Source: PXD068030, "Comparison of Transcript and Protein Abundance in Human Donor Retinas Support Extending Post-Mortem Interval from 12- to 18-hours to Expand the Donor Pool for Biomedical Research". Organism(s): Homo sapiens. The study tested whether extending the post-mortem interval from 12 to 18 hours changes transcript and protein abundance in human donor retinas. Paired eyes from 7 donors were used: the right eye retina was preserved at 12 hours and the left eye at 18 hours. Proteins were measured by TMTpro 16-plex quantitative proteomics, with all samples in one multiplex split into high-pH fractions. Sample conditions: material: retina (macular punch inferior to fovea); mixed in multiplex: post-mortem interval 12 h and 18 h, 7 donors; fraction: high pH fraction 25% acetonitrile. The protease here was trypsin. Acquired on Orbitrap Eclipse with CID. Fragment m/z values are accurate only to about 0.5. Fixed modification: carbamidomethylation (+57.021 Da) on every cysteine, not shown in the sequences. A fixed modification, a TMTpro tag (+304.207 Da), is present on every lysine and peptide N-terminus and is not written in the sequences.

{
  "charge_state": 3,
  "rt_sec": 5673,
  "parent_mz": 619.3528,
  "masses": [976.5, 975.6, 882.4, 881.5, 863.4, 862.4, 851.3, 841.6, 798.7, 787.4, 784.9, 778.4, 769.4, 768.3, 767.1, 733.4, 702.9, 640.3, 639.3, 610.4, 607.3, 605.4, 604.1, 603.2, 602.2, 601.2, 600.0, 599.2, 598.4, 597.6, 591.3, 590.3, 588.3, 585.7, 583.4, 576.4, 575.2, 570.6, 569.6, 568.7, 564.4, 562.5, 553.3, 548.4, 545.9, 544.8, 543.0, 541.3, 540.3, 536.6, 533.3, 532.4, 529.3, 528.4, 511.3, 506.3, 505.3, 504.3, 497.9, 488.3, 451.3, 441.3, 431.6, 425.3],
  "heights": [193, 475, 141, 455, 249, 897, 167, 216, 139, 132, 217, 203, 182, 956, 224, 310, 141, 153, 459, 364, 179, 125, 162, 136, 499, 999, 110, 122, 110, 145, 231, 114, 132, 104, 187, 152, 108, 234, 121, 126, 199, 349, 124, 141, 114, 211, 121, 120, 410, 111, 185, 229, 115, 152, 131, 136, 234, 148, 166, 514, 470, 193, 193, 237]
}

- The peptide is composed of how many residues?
  It contains 13 residues.

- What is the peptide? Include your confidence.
  SLLDELLEVDHIR (confidence 0.99)

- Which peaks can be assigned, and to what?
  768.3 y6+ | 862.4 b5+ | 488.3 b6++ | 975.6 b6+ | 451.3 y11+++ | 639.3 y5+ | 881.5 y7+ | 540.3 y4+ | 562.5 y9++ | 733.4 b4+ | 863.4 b5+ M+1 | 425.3 y3+ | 505.3 b2+ | 784.9 b11++ | 841.6 b12++ | 544.8 b7++ | 441.3 y7++ | 976.5 b6+ M+1 | 769.4 y6+ M+1 | 497.9 y8++ | 640.3 y5+ M+1 | 882.4 y7+ M+1 | 541.3 y4+ M+1

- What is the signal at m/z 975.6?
  The peak at m/z 975.6 comes from b6+, that is, the first 6 residues (SLLDEL), charge 1+.

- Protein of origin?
  Sterol O-acyltransferase 1 (SOAT1, P35610), residues 127 to 139.